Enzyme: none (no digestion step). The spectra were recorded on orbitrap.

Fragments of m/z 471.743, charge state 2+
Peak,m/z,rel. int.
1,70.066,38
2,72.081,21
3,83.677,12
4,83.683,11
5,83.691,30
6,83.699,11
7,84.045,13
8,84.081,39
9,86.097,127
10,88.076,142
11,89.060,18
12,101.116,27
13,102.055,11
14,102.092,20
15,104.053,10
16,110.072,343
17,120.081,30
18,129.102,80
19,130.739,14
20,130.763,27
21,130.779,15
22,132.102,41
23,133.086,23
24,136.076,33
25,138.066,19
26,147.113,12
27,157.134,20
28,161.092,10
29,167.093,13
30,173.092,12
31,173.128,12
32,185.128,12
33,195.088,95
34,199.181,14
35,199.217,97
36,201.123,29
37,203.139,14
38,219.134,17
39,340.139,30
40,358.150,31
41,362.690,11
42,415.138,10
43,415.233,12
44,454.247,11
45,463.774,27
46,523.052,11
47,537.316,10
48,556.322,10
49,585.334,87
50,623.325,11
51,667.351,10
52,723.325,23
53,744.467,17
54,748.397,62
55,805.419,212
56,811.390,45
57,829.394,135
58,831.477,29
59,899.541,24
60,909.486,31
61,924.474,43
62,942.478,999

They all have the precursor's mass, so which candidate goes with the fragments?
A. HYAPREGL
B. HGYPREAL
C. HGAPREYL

B - HGYPREAL. The number of matched b and y ions is 3 for A, 8 for B and 5 for C.

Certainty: very strong
Annotated peaks: y(1) at 132.10, y(2) at 203.14, y(5) at 585.33, y(6) at 748.40, y(7) at 805.42, b(2) at 195.09, b(3) at 358.15, b(7) at 811.39, y(2)-H2O at 185.13, b(3)-H2O at 340.14, b(6)-NH3 at 723.33, a(2) at 167.09, parent at 942.48, imm P at 70.07, imm E-H2O at 84.05, imm L/I at 86.10, imm E at 102.06, imm H at 110.07, imm Y at 136.08